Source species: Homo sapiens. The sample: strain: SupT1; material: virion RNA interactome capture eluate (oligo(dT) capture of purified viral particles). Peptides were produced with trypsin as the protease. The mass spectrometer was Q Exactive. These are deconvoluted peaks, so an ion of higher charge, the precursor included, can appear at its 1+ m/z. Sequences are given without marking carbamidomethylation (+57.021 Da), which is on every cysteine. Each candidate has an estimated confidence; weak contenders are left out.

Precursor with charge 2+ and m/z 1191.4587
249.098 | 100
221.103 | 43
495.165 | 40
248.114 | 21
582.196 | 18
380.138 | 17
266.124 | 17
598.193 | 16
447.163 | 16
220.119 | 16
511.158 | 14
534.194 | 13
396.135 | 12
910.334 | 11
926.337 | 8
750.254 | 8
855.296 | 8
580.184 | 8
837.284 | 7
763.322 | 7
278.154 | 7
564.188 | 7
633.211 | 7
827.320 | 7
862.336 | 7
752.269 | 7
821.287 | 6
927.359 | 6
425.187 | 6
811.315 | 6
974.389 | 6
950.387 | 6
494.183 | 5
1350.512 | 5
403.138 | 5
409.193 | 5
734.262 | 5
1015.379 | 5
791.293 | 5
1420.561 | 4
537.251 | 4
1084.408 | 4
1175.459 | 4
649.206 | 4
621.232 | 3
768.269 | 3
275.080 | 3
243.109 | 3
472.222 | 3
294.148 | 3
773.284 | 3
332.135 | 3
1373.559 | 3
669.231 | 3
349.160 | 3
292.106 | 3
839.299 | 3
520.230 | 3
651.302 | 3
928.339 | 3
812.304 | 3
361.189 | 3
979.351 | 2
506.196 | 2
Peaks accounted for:
m/z 248.114: b2-H2O
m/z 249.098: b2-NH3
m/z 266.124: b2
m/z 278.154: y2
m/z 349.160: b3-CH4SO
m/z 396.135: b3-NH3
m/z 403.138: int(CNQ)
m/z 409.193: y3
m/z 511.158: b4-NH3
m/z 520.230: y4-NH3
m/z 537.251: y4
m/z 598.193: b5-NH3
m/z 651.302: y5
m/z 811.315: y6
m/z 974.389: y7
m/z 1015.379: b10-NH3
m/z 1175.459: y9
m/z 1420.561: y12
Match: QHM(ox)DSSTSAASSSNYCNQMMK at M+1 - leaning; else QHM(ox)DSSTSAASSSN(deam)YCNQMMK - doubtful
The extra dalton could be deamidation or an isotope peak.